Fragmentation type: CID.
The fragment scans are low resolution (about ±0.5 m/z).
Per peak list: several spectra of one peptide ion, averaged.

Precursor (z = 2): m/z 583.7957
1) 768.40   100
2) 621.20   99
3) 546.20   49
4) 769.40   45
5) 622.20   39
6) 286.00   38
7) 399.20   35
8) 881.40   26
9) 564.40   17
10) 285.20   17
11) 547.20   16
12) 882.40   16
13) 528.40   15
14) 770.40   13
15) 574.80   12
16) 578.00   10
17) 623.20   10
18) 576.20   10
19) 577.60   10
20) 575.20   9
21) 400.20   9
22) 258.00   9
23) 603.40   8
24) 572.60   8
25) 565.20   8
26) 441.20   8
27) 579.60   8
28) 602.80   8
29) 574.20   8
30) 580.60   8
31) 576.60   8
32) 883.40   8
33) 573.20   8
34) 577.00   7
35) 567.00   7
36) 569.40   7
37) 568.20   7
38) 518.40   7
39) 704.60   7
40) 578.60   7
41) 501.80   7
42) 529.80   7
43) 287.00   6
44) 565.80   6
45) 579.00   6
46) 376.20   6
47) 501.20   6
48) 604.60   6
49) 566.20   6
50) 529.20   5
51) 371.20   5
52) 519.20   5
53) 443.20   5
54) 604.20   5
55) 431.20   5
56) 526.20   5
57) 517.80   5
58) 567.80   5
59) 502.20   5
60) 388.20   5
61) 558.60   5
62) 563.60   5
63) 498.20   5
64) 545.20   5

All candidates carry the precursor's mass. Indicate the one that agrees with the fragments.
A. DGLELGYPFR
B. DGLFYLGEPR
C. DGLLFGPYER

The answer is C. The b and y ions that match come to 6 for A, 5 for B and 11 for C.

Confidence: 99%
Explained peaks: 564.40 is y4, 621.20 is y5, 768.40 is y6, 881.40 is y7, 441.20 is y7 2+, 286.00 is b3, 399.20 is b4, 546.20 is b5, 603.40 is b6, 258.00 is a3, 371.20 is a4, 574.80 is precursor-H2O 2+, 400.20 is b4 M+1, 547.20 is b5 M+1, 622.20 is y5 M+1, 769.40 is y6 M+1, 882.40 is y7 M+1